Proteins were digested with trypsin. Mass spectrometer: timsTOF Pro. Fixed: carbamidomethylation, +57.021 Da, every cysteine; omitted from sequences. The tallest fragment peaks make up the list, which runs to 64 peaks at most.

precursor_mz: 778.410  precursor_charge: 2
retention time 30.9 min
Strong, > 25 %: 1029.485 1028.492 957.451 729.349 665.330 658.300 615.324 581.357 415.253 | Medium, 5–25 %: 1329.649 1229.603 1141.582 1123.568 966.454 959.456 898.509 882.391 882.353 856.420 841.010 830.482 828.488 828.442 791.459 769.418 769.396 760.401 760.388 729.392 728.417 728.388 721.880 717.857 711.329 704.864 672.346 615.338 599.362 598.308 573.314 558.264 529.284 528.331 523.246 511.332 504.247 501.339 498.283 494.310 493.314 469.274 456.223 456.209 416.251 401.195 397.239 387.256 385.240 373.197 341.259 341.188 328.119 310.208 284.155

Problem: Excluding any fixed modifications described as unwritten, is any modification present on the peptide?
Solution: Yes - deamidation on N12.

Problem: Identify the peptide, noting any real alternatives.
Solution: ILTSLAEVATTN(+0.98)GHK (0.95)

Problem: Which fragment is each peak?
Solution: 729.349 y7, 957.451 y9, 658.300 y6, 415.253 b4, 1028.492 y10, 581.357 b6-H2O, 665.330 y13++, 728.417 b7, 456.223 y4, 310.208 b3-H2O, 1141.582 y11, 599.362 b6, 1329.649 y13, 528.331 b5, 711.329 y7-H2O, 769.418 prec-H2O++, 397.239 b4-H2O, 721.880 y14++, 341.188 y3, 898.509 b9, 1123.568 y11-H2O, 387.256 a4